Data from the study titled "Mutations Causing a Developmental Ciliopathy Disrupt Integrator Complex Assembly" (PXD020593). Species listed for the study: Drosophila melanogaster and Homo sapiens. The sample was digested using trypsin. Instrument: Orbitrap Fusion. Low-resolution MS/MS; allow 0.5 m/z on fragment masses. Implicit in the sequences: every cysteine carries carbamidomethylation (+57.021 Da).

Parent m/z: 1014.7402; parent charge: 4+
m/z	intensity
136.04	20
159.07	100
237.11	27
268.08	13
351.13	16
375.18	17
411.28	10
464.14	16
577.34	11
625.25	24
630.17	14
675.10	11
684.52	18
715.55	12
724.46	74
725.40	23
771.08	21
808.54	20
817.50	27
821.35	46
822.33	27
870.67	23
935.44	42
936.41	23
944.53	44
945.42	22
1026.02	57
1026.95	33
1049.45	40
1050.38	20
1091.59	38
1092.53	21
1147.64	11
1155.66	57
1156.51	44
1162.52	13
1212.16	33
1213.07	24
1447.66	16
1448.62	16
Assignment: VHNILKDDPNHDLSCEYMQLWPTSINNPVSYSLR (0.99)
Calculated mass: 4054.9306 Da | Matched intensity: 75% | Bonds covered: 15 of 33 | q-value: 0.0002 | From protein: Integrator complex subunit 8 (IntS8, A1ZAK1) | Protein positions: 788-821 | Protein's organism: Drosophila melanogaster | Observed mass: 4054.932 Da
Ions assigned: {"136.04": "immonium Y", "159.07": "immonium W", "237.11": "b2", "351.13": "b3", "375.18": "y3", "464.14": "b4", "577.34": "b5", "625.25": "y5", "684.52": "b17^3", "724.46": "y6 or y13^2", "808.54": "b20^3 or y14-H2O^2", "817.50": "y14^2", "821.35": "y7", "822.33": "y7 isotope", "870.67": "b21^3", "935.44": "y8 or b8", "944.53": "b16^2", "1026.02": "b17^2", "1049.45": "y9", "1050.38": "y9 isotope", "1091.59": "b18^2", "1155.66": "b19^2", "1162.52": "y10", "1212.16": "b20^2", "1447.66": "y13", "1448.62": "y13 isotope"}